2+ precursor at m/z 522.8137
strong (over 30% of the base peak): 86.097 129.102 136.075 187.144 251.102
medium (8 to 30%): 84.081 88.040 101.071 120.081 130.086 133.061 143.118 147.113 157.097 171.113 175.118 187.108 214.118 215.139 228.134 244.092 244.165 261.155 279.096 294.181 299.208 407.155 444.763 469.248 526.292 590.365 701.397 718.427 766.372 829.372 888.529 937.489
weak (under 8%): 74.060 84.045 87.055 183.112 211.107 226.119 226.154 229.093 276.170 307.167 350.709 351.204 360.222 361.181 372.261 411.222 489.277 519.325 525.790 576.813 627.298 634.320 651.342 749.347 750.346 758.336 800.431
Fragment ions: 147.113 is y(1) +K, 244.165 is y(2) +P, 372.261 is y(3) +K, 519.325 is y(4) +F, 590.365 is y(5) +A, 718.427 is y(6) +Q, 888.529 is y(8) +GL, 444.763 is y(8)^2, 157.097 is b(2) +GV, 214.118 is b(3) +G, 526.292 is b(6) +LQA, 130.086 is y(1)-17, 226.154 is y(2)-18, 701.397 is y(6)-17, 351.204 is y(6)-17^2, 129.102 is a(2), 84.045 is Q-17 immonium, 84.081 is K-17 immonium, 86.097 is L/I immonium, 101.071 is Q immonium, 120.081 is F immonium
Leading candidate: GVGLQAFKPK
Est. probability: 99%
Modified residues: none | Chemical formula: C49H81N13O12 | Precursor mass error: +0.1 ppm | Backbone bonds with an ion: 8 of 9 | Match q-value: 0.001 | Order not fixed by the main ion series: G1-V2

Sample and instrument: Sample species: Maribacter sp. MAR_2009_72. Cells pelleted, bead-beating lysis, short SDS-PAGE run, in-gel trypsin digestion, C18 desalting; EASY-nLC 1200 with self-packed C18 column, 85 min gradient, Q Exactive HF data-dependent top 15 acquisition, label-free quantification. Sample conditions: strain: MAR_2009_72 (DSM 29384); material: cells; medium: HaHa_100V with 0.3 g/L casamino acids; treatment: galactose; dose: 2 g/L; time: harvest at OD600 0.25. Proteins were proteolysed with trypsin. Which instrument and fragmentation? Q Exactive HF and HCD.